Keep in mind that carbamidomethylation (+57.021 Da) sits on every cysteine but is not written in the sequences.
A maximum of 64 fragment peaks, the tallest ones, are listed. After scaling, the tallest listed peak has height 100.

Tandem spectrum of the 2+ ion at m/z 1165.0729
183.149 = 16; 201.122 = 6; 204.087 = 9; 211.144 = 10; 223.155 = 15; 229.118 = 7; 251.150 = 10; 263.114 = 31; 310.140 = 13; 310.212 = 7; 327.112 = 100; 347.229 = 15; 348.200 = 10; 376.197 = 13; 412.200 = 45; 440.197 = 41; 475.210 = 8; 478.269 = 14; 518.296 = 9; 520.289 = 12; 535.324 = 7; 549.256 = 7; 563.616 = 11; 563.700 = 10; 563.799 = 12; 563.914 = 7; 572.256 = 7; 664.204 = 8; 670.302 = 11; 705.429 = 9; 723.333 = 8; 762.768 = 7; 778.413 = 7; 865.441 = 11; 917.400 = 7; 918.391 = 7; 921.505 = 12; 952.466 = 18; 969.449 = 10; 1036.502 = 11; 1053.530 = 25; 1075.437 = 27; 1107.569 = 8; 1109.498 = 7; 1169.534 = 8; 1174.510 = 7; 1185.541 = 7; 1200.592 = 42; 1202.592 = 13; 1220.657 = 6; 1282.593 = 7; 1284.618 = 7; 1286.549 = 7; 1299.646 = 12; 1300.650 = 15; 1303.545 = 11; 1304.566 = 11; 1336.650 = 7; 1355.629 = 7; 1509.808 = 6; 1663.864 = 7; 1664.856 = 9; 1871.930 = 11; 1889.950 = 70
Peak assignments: {"b2-CH4SO+": 263.11, "b2+": 327.11, "b3-CH4SO+": 376.20, "a3+": 412.20, "b3+": 440.20, "y4-NH3+": 518.30, "y4+": 535.32, "int PESLQD": 670.30, "y6+": 705.43, "y8+": 921.51, "y10+": 1107.57, "b9+": 1109.50, "y11+": 1220.66, "y15+": 1663.86, "y15+ M+1": 1664.86, "y17-H2O+": 1871.93, "y17+": 1889.95}
What it could be:
  [Acetyl]-M[Oxidation]HIPESLQDLADSEAVQFLK (0.90)
Mods: acetylation on the N-terminus and oxidation on M1
Calculated monoisotopic mass: 2328.1308 Da
Backbone bonds with an ion: 8 of 19
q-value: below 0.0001
Protein: Synaptogyrin 4 (SYNGR4, A0AC11BVD5)
Position in protein: 1-20
Observed mass: 2328.131 Da
Residues whose order the peaks leave open: M1-H2, P4-E5, S6-D9, A11-D12, S13-E14, A15-V16, Q17-K20

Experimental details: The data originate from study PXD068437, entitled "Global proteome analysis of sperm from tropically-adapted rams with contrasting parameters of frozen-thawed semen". Sample origin: Ovis aries. Sample conditions: strain: hair sheep. Proteolytic enzyme: trypsin. Measurements were performed with Q Exactive Plus as the instrument.